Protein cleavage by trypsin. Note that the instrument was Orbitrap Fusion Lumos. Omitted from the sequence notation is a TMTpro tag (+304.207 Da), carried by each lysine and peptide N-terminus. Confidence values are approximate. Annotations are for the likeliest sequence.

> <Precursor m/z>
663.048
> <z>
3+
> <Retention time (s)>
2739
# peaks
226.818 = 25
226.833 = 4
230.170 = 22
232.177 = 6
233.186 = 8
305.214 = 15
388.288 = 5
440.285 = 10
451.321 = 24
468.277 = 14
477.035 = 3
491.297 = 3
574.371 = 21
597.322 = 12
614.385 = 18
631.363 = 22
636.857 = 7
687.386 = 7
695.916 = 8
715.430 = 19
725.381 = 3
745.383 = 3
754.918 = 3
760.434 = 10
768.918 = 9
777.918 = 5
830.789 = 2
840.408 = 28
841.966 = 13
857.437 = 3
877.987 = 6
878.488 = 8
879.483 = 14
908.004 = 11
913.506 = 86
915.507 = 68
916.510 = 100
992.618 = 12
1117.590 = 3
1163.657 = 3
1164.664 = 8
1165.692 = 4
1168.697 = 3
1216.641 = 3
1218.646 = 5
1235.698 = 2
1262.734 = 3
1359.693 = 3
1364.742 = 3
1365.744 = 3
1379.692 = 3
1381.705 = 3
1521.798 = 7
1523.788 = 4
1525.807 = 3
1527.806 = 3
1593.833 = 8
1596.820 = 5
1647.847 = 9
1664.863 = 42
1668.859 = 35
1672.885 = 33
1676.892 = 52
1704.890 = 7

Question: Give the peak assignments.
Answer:
y1	451.321
y2	614.385
y3	715.430
y4^2	574.371
y6^2	695.916
y7^2	760.434
b1	468.277
b2	597.322
b3	725.381
b4	840.408
b5^2	636.857
b6^2	687.386
b7^2	768.918
a1	440.285
intact tag	305.214

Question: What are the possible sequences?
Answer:
  YEQDKTYK [99%]

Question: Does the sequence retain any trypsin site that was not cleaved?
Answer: The enzyme failed to cut after K5, giving a count of 1.